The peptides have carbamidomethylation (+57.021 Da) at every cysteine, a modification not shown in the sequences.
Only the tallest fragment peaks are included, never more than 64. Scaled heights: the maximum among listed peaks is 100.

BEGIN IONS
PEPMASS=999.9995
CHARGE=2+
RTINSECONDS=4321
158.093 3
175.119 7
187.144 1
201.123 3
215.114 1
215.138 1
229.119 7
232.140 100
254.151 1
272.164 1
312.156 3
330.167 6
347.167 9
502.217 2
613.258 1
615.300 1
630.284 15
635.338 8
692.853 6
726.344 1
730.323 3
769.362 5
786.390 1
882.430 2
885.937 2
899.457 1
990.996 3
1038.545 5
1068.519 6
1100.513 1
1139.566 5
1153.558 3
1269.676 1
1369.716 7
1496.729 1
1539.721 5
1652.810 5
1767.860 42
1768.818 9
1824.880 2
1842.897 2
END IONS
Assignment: VETLGDDIAWIRPGEDGR
Match confidence: high
Modifications: none
Molecular formula: C86H135N25O30
Calculated monoisotopic mass: 1997.9807 Da
Precursor error: +1.9 ppm
Bonds covered: 10 of 17
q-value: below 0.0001
Order taken from the database: V1-E2, L4-D6, I8-W10, P13-E15
What each peak is: 158.093 y1-NH3, 175.119 y1, 187.144 internal-TL-CO, 201.123 a2, 215.114 y2-NH3, 215.138 internal-TL, 229.119 b2, 232.140 y2, 312.156 b3-H2O, 330.167 b3, 347.167 y3, 613.258 y6-NH3, 615.300 b6, 630.284 y6, 635.338 y11^2, 692.853 y12^2, 730.323 b7, 769.362 y7-NH3, 786.390 y7, 882.430 y8-NH3, 885.937 y16^2, 899.457 y8, 990.996 precursor-H2O^2, 1068.519 y9-NH3, 1100.513 b10, 1139.566 y10-NH3, 1269.676 y11, 1369.716 b12, 1539.721 y14-NH3, 1652.810 b15, 1767.860 b16, 1824.880 b17

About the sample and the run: The sample comes from Microbacterium sp. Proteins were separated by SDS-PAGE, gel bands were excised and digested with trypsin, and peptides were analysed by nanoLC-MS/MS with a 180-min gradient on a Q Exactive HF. The sample: strain: HG3. Protein cleavage by trypsin. The mass spectrometer used for acquisition was Q Exactive HF.